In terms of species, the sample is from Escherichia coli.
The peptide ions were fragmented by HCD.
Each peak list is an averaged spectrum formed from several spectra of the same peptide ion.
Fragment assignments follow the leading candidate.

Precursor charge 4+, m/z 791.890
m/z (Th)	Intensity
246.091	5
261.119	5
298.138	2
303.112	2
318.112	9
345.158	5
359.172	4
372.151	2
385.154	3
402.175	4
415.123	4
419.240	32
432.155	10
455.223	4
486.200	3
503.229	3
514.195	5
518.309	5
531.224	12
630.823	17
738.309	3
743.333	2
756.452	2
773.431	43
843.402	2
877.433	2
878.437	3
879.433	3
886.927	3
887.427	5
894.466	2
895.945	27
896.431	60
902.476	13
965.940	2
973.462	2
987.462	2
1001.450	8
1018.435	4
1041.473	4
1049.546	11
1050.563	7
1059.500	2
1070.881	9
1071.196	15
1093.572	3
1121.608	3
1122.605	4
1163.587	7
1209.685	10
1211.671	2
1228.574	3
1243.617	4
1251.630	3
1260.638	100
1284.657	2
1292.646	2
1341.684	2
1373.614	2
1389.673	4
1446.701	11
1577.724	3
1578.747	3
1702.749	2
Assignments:
mz,ion
419.240,y3 +PFR
518.309,y4 +V
773.431,y7 +PSA
902.476,y8 +E
1049.546,y9 +F
1163.587,y10 +N
1260.638,y11 +P
630.823,y11^2+
1389.673,y12 +E
1446.701,y13 +G
1577.724,y14 +M
895.945,y16^2+ +VN
1243.617,y11-NH3
886.927,y16-H2O^2+
887.427,y16-NH3^2+
879.433,b16-H2O^2+
246.091,int(NM)
303.112,int(NMG)
318.112,int(MGE)
345.158,int(VNM)
359.172,int(PNF)
402.175,int(VNMG)
432.155,int(NMGE)
1050.563,y9 13C
1578.747,y14 13C
Top hit: M[Oxidation]VLTVTDDDLVRVNMGEPNFEPSAVPFR
Certainty: 65%
Other contenders: MVLTVTDDDLVRVNM[Oxidation]GEPNFEPSAVPFR (prob. 20%)
These differ only in where the modification sits.
Source protein: Diaminopimelate epimerase (dapF, P0A6K1)
Residues: 104-131
Protein's organism: Escherichia coli